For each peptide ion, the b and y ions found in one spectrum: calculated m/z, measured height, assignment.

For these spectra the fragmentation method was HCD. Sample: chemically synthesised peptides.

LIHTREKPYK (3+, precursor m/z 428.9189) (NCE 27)
147.113: 4 y1
227.175: 6 b2
310.176: 1 y2
311.195: 1 b5(2+)
364.234: 3 b3
375.716: 1 b6(2+)
407.229: 4 y3
410.737: 1 y6(2+)
439.764: 1 b7(2+)
461.261: 9 y7(2+)
488.290: 1 b8(2+)
529.791: 100 y8(2+)
535.324: 1 y4
569.822: 2 b9(2+)
586.333: 30 y9(2+)
664.366: 1 y5
750.426: 1 b6
820.468: 1 y6
878.521: 1 b7
921.515: 1 y7

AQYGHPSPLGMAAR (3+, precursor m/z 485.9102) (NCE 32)
175.119: 26 y1
200.103: 36 b2
246.156: 4 y2
317.193: 15 y3
358.200: 17 y7(2+)
371.169: 2 b7(2+)
401.716: 2 y8(2+)
448.234: 6 y4
450.242: 11 y9(2+)
476.238: 11 b9(2+)
505.255: 55 y5
518.771: 11 y10(2+)
547.282: 4 y11(2+)
557.247: 5 b5
618.339: 15 y6
628.814: 23 y12(2+)
654.299: 2 b6
692.843: 1 y13(2+)
715.392: 37 y7
741.331: 6 b7
802.424: 14 y8
899.477: 100 y9

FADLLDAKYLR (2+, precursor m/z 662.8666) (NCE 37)
175.119: 28 y1
219.113: 32 b2
288.203: 6 y2
325.703: 5 y5(2+)
334.140: 100 b3
383.216: 6 y6(2+)
439.758: 10 y7(2+)
447.224: 6 b4
451.266: 18 y3
496.300: 9 y8(2+)
553.814: 7 y9(2+)
560.308: 2 b5
579.361: 15 y4
589.332: 7 y10(2+)
650.398: 77 y5
765.425: 88 y6
878.509: 65 y7
991.594: 23 y8
1106.620: 34 y9
1177.658: 11 y10

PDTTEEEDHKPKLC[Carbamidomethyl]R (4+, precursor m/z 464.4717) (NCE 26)
175.119: 4 y1
213.087: 30 b2
313.517: 40 y7(3+)
314.135: 10 b3
335.150: 8 y2
337.194: 15 y5(2+)
351.859: 17 y8(3+)
394.873: 12 y9(3+)
401.242: 10 y6(2+)
415.182: 12 b4
437.887: 19 y10(3+)
448.234: 20 y3
469.771: 37 y7(2+)
469.884: 11 b12(3+)
480.902: 9 y11(3+)
514.584: 24 y12(3+)
527.285: 29 y8(2+)
544.225: 17 b5
548.267: 65 y13(3+)
586.609: 100 y14(3+)
591.806: 41 y9(2+)
656.327: 30 y10(2+)
673.268: 13 b6
673.381: 19 y5
720.849: 24 y11(2+)
771.372: 20 y12(2+)
917.337: 8 b8

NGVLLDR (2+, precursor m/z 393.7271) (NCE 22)
172.072: 18 b2
175.119: 4 y1
258.661: 6 y4(2+)
271.140: 34 b3
290.146: 7 y2
308.195: 1 y5(2+)
336.706: 1 y6(2+)
384.224: 2 b4
403.230: 27 y3
497.308: 1 b5
516.314: 100 y4
615.382: 14 y5
672.404: 10 y6

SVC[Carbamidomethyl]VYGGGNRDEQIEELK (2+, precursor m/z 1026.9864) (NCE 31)
147.113: 48 y1
187.108: 9 b2
260.197: 78 y2
347.138: 100 b3
389.239: 42 y3
446.207: 38 b4
518.282: 61 y4
631.366: 20 y5
711.807: 26 b13(2+)
722.855: 10 y13(2+)
768.349: 8 b14(2+)
804.387: 30 y14(2+)
832.870: 8 b15(2+)
853.921: 10 y15(2+)
888.467: 11 y7
897.392: 25 b16(2+)
933.936: 56 y16(2+)
953.934: 7 b17(2+)
1165.505: 38 b11
1294.548: 26 b12
1387.681: 8 y12
1422.607: 24 b13
1444.703: 37 y13
1535.691: 19 b14
1607.766: 32 y14
1664.733: 9 b15
1793.776: 10 b16

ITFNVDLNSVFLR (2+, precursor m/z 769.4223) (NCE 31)
175.119: 10 y1
215.139: 20 b2
288.203: 6 y2
362.207: 1 b3
435.271: 17 y3
476.250: 8 b4
531.801: 1 y9(2+)
534.340: 7 y4
575.319: 7 b5
588.822: 1 y10(2+)
621.372: 15 y5
662.356: 1 y11(2+)
690.346: 2 b6
735.415: 34 y6
803.430: 1 b7
848.499: 37 y7
917.473: 1 b8
963.526: 100 y8
1004.505: 1 b9
1062.594: 34 y9
1176.637: 36 y10
1323.706: 23 y11
1424.753: 5 y12

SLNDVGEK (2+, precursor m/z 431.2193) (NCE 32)
147.113: 10 y1
201.123: 20 b2
276.155: 6 y2
315.166: 3 b3
331.161: 1 y6(2+)
333.177: 39 y3
387.703: 1 y7(2+)
430.193: 2 b4
432.245: 40 y4
529.262: 1 b5
547.272: 18 y5
661.315: 100 y6
774.399: 4 y7

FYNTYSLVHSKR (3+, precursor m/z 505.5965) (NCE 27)
175.119: 7 y1
264.156: 2 y4(2+)
303.214: 1 y2
311.139: 15 b2
313.690: 1 y5(2+)
370.232: 1 y6(2+)
390.246: 6 y3
413.748: 7 y7(2+)
425.182: 2 b3
495.280: 21 y8(2+)
526.230: 1 b4
527.305: 16 y4
545.804: 24 y9(2+)
602.825: 100 y10(2+)
626.373: 8 y5
684.357: 35 y11(2+)
739.457: 4 y6
826.489: 12 y7
989.553: 7 y8
1090.600: 1 y9

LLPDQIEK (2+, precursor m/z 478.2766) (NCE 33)
147.113: 38 y1
227.175: 18 b2
276.155: 4 y2
365.193: 80 y6(2+)
389.239: 8 y3
517.298: 13 y4
632.325: 11 y5
729.378: 100 y6
842.462: 4 y7